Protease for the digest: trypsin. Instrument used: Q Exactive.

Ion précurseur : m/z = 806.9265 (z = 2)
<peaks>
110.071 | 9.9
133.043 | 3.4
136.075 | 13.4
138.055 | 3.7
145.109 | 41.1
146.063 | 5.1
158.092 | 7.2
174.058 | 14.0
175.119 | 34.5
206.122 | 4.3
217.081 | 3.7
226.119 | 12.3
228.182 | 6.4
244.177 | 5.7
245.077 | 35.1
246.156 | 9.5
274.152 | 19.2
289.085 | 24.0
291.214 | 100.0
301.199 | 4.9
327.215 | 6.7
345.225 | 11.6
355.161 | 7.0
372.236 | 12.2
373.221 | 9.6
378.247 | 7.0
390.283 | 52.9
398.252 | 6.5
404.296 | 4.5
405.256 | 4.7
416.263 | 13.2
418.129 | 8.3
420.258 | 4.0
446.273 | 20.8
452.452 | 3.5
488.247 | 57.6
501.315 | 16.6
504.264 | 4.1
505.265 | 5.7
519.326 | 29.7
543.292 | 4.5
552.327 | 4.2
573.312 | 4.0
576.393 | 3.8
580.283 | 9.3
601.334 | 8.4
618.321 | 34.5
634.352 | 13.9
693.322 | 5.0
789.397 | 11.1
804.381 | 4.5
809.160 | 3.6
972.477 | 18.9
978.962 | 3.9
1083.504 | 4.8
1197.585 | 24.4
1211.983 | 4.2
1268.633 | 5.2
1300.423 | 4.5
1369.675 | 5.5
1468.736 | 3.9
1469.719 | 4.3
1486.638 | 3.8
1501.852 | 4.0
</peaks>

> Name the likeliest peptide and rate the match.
{"(itraq4)-VTAPQPAAN(deam)GDLASR": "98%"}

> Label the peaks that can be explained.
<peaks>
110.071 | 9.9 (?)
133.043 | 3.4 (?)
136.075 | 13.4 (?)
138.055 | 3.7 (?)
145.109 | 41.1 (cleaved tag)
146.063 | 5.1 (?)
158.092 | 7.2 (y1-NH3)
174.058 | 14.0 (?)
175.119 | 34.5 (y1)
206.122 | 4.3 (?)
217.081 | 3.7 (?)
226.119 | 12.3 (?)
228.182 | 6.4 (?)
244.177 | 5.7 (b1)
245.077 | 35.1 (?)
246.156 | 9.5 (?)
274.152 | 19.2 (?)
289.085 | 24.0 (?)
291.214 | 100.0 (?)
301.199 | 4.9 (?)
327.215 | 6.7 (b2-H2O)
345.225 | 11.6 (b2)
355.161 | 7.0 (internal-PAAN(deam))
372.236 | 12.2 (?)
373.221 | 9.6 (?)
378.247 | 7.0 (?)
390.283 | 52.9 (?)
398.252 | 6.5 (b3-H2O)
404.296 | 4.5 (?)
405.256 | 4.7 (?)
416.263 | 13.2 (b3)
418.129 | 8.3 (?)
420.258 | 4.0 (?)
446.273 | 20.8 (y4)
452.452 | 3.5 (?)
488.247 | 57.6 (?)
501.315 | 16.6 (?)
504.264 | 4.1 (?)
505.265 | 5.7 (?)
519.326 | 29.7 (?)
543.292 | 4.5 (y5-H2O)
552.327 | 4.2 (?)
573.312 | 4.0 (?)
576.393 | 3.8 (?)
580.283 | 9.3 (?)
601.334 | 8.4 (?)
618.321 | 34.5 (y6)
634.352 | 13.9 (?)
693.322 | 5.0 (?)
789.397 | 11.1 (?)
804.381 | 4.5 (y8)
809.160 | 3.6 (?)
972.477 | 18.9 (y10)
978.962 | 3.9 (?)
1083.504 | 4.8 (y11-NH3)
1197.585 | 24.4 (y12)
1211.983 | 4.2 (?)
1268.633 | 5.2 (y13)
1300.423 | 4.5 (?)
1369.675 | 5.5 (y14)
1468.736 | 3.9 (?)
1469.719 | 4.3 (?)
1486.638 | 3.8 (?)
1501.852 | 4.0 (?)
</peaks>

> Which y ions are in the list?
y1, y4, y6, y8, y10, y12, y13 and y14.

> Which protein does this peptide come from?
Calcium-transporting ATPase type 2C member 1 (Atp2c1, Q80XR2), residues 198 to 212.